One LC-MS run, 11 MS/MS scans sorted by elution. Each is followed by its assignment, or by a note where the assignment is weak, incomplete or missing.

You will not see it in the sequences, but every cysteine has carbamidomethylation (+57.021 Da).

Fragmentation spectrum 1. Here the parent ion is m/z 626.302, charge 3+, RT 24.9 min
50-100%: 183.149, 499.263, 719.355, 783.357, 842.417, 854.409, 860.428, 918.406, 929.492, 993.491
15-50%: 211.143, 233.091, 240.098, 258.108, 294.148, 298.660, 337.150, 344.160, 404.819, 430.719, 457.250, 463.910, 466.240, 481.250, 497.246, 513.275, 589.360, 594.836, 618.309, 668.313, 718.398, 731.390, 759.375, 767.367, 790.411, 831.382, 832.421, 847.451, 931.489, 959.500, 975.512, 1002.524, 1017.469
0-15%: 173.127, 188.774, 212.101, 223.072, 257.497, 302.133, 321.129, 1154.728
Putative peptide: ARPSSPYTVSYM[Oxidation]M[Oxidation]QVK
How sure: strong, 90%
Chemical formula: C81H129N21O26S2 | Intensity explained: 37% | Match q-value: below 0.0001 | Taxon: Saccharomyces cerevisiae
Ions assigned: 668.313 = y5, 831.382 = y6, 918.406 = y7, 1017.469 = y8, 499.263 = b5, 298.660 = b6++, 759.375 = b7, 860.428 = b8, 430.719 = b8++, 959.500 = b9, 854.409 = y7-CH4SO, 481.250 = b5-H2O, 842.417 = b8-H2O, 731.390 = a7

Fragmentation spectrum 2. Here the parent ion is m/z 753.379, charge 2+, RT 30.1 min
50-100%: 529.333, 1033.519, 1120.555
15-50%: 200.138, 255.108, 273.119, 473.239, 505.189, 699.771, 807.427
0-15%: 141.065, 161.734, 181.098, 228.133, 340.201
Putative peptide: GTNISPEYDPTLAK
How sure: strong, 90%
Chemical formula: C66H104N16O24 | Intensity explained: 85% | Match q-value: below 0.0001 | Taxon: Saccharomyces cerevisiae
Ions assigned: 529.333 = y5, 807.427 = y7, 1033.519 = y9, 1120.555 = y10, 273.119 = b3, 473.239 = b5, 200.138 = y2-H2O, 141.065 = b2-H2O, 255.108 = b3-H2O, 228.133 = NI internal

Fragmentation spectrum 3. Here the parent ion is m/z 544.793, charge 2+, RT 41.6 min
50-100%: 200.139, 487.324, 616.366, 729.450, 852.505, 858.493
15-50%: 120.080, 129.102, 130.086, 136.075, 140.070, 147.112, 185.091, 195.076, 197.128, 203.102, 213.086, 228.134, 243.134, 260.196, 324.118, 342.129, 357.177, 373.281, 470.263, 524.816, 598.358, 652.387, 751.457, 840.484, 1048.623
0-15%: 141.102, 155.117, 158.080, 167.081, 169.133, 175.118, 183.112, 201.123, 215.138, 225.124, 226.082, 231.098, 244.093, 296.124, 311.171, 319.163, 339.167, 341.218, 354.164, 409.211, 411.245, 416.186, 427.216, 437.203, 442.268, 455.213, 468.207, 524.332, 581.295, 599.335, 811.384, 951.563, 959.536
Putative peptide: ETELENLLK
How sure: very strong, 99%
Chemical formula: C47H81N11O18 | Intensity explained: 62% | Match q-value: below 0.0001 | Taxon: Saccharomyces cerevisiae
Ions assigned: 147.112 = y1, 260.196 = y2, 373.281 = y3, 487.324 = y4, 616.366 = y5, 729.450 = y6, 858.493 = y7, 959.536 = y8, 231.098 = b2, 129.102 = y1-H2O, 130.086 = y1-NH3, 598.358 = y5-H2O, 599.335 = y5-NH3, 840.484 = y7-H2O, 213.086 = b2-H2O, 342.129 = b3-H2O, 455.213 = b4-H2O, 811.384 = b7-H2O, 203.102 = a2, 200.139 = NL-CO internal, 215.138 = EL-CO internal, 225.124 = EL-H2O internal, 226.082 = EN-H2O internal, 228.134 = NL internal, 243.134 = EL internal, 244.093 = EN internal, 339.167 = LEN-H2O internal, 341.218 = NLL internal, 357.177 = LEN internal, 470.263 = LENL internal

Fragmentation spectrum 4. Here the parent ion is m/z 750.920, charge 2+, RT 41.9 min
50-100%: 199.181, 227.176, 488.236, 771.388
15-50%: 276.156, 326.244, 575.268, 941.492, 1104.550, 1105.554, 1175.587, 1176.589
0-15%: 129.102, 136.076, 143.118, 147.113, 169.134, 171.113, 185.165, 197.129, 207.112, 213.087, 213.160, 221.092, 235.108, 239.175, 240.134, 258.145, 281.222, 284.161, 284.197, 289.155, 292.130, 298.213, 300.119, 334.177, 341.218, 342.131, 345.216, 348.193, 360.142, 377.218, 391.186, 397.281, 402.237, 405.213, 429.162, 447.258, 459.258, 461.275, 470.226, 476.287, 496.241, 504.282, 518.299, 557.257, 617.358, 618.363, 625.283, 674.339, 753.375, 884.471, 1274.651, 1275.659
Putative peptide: ILVAYGLPVSPDEK
How sure: very strong, 99%
Chemical formula: C70H113N15O21 | Intensity explained: 90% | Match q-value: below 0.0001 | Taxon: Saccharomyces cerevisiae
Ions assigned: 147.113 = y1, 276.156 = y2, 391.186 = y3, 488.236 = y4, 575.268 = y5, 674.339 = y6, 771.388 = y7, 884.471 = y8, 941.492 = y9, 1104.550 = y10, 1175.587 = y11, 1274.651 = y12, 227.176 = b2, 326.244 = b3, 397.281 = b4, 617.358 = b6, 129.102 = y1-H2O, 258.145 = y2-H2O, 470.226 = y4-H2O, 557.257 = y5-H2O, 753.375 = y7-H2O, 199.181 = a2, 143.118 = VA-CO internal, 169.134 = PV-CO internal, 171.113 = VA internal, 185.165 = LV-CO internal, 197.129 = PV internal, 207.112 = AY-CO internal, 213.087 = PD internal, 213.160 = LV internal, 221.092 = YG internal, 235.108 = AY internal, 284.161 = PVS internal, 284.197 = LVA internal, 292.130 = AYG internal, 300.119 = SPD internal, 334.177 = VAY internal, 342.131 = PDE internal, 405.213 = AYGL internal, 429.162 = SPDE internal, 447.258 = LVAY internal, 496.241 = PVSPD internal, 625.283 = PVSPDE internal, 136.076 = immonium Y, 1105.554 = y10 M+1, 1176.589 = y11 M+1

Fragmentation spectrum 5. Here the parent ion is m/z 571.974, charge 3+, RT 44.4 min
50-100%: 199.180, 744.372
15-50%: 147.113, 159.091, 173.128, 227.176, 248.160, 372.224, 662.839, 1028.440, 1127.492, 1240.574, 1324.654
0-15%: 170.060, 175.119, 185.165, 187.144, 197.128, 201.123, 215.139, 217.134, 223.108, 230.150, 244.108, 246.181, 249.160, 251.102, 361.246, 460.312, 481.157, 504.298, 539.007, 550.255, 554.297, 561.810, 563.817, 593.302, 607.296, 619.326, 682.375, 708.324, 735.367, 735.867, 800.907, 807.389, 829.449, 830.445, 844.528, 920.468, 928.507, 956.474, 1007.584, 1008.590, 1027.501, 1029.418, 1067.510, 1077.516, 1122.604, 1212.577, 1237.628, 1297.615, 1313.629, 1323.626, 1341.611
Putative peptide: IIYSDDYLRDVLTK
How sure: very strong, 99%
Chemical formula: C78H124N18O25 | Intensity explained: 56% | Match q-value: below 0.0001 | Taxon: Saccharomyces cerevisiae
Ions assigned: 147.113 = y1, 248.160 = y2, 361.246 = y3, 460.312 = y4, 844.528 = y7, 1007.584 = y8, 504.298 = y8++, 1122.604 = y9, 561.810 = y9++, 1237.628 = y10, 619.326 = y10++, 1324.654 = y11, 662.839 = y11++, 744.372 = y12++, 800.907 = y13++, 227.176 = b2, 230.150 = y2-H2O, 735.367 = y12-H2O++, 735.867 = y12-NH3++, 372.224 = b3-H2O, 199.180 = a2, 187.144 = LT-CO internal, 197.128 = LT-H2O internal, 215.139 = LT internal, 223.108 = YS-CO internal, 251.102 = YS internal, 481.157 = YSDD internal, 1008.590 = y8 M+1

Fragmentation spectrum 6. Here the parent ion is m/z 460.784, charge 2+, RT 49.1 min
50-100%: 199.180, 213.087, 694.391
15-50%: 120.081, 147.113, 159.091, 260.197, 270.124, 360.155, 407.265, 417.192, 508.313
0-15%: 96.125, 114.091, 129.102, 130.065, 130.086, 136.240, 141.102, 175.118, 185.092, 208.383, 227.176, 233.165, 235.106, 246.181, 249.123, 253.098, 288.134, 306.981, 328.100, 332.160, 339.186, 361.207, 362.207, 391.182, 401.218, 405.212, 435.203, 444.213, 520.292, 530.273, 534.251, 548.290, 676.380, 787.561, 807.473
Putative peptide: LIWTFIK
How sure: very strong, 99%
Chemical formula: C48H73N9O9 | Intensity explained: 70% | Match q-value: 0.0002 | Taxon: Saccharomyces cerevisiae
Ions assigned: 147.113 = y1, 260.197 = y2, 407.265 = y3, 508.313 = y4, 694.391 = y5, 807.473 = y6, 227.176 = b2, 129.102 = y1-H2O, 130.086 = y1-NH3, 676.380 = y5-H2O, 339.186 = y5-NH3++, 199.180 = a2, 249.123 = TF internal, 270.124 = WT-H2O internal, 288.134 = WT internal, 362.207 = TFI internal, 401.218 = IWT internal, 417.192 = WTF-H2O internal, 435.203 = WTF internal, 548.290 = IWTF internal, 120.081 = immonium F, 159.091 = immonium W

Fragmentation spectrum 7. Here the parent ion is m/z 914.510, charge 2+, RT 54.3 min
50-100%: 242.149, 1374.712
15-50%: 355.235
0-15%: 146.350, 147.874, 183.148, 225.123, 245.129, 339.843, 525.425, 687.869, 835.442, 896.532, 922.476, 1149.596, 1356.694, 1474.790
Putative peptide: IQLVPQNISPWTYLR
How sure: strong, 90%
Chemical formula: C86H134N22O22 | Intensity explained: 88% | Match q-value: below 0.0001 | Taxon: Saccharomyces cerevisiae
Ions assigned: 835.442 = y6, 922.476 = y7, 1149.596 = y9, 1374.712 = y11, 687.869 = y11++, 242.149 = b2, 355.235 = b3, 1356.694 = y11-H2O, 225.123 = b2-NH3

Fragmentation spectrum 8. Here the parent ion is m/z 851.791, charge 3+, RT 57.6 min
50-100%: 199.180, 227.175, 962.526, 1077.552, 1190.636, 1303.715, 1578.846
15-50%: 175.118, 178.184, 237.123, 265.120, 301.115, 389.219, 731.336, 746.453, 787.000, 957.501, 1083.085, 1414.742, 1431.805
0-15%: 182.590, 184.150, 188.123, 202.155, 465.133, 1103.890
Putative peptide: IIYTAGGDAIFQLIDSESGSVLKR
How sure: strong, 90%
Chemical formula: C114H185N29O37 | Intensity explained: 79% | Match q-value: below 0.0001 | Taxon: Saccharomyces cerevisiae
Ions assigned: 175.118 = y1, 746.453 = y7, 962.526 = y9, 1077.552 = y10, 1190.636 = y11, 1303.715 = y12, 1578.846 = y14, 227.175 = b2, 1414.742 = y13-NH3, 957.501 = b10-H2O, 199.180 = a2, 237.123 = YT-CO internal, 265.120 = YT internal, 301.115 = AGGD internal, 389.219 = IFQ internal

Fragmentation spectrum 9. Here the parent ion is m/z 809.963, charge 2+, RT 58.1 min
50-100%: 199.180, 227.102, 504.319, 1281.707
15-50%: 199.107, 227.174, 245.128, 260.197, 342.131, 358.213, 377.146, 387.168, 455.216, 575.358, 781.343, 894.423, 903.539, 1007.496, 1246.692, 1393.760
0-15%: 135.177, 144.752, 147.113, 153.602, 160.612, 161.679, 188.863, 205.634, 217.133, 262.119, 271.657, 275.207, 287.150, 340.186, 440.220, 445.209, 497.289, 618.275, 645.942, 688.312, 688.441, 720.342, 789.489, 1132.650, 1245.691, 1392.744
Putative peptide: IIFNDLNTLAPFLK
How sure: very strong, 99%
Chemical formula: C78H123N17O20 | Intensity explained: 40% | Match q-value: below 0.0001 | Taxon: Saccharomyces cerevisiae
Ions assigned: 147.113 = y1, 260.197 = y2, 504.319 = y4, 575.358 = y5, 688.441 = y6, 789.489 = y7, 903.539 = y8, 1245.691 = y11, 1392.744 = y12, 227.174 = b2, 199.180 = a2, 358.213 = PFL internal, 377.146 = FND internal

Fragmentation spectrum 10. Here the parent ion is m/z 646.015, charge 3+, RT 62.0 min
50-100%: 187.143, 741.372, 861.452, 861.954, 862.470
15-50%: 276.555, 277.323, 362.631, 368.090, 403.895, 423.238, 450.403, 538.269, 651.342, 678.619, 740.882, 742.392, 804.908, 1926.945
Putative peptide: QTLLFSATQSQSVADLAR
How sure: weak, 60%
Close rivals: something unlisted [weak, 40%]
Ions assigned: 740.882 = y14++, 862.470 = b8

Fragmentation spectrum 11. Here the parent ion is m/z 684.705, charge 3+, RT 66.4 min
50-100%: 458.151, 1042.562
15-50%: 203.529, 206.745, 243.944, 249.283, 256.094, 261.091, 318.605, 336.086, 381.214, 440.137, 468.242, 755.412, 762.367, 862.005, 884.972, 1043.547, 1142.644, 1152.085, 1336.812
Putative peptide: ETAPNATLLVSSLNLFFSK
How sure: weak, 60%
Close rivals: something unlisted [weak, 40%]
Ions assigned: 381.214 = y3, 755.412 = y6, 1042.562 = y9

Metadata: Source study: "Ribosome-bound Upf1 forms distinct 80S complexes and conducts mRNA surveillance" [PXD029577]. Origin (species): Saccharomyces cerevisiae. The sample: method: Orbitrap Fusion Lumos, C-terminal FLAG tag dataset. The protein sample was treated with trypsin for digestion.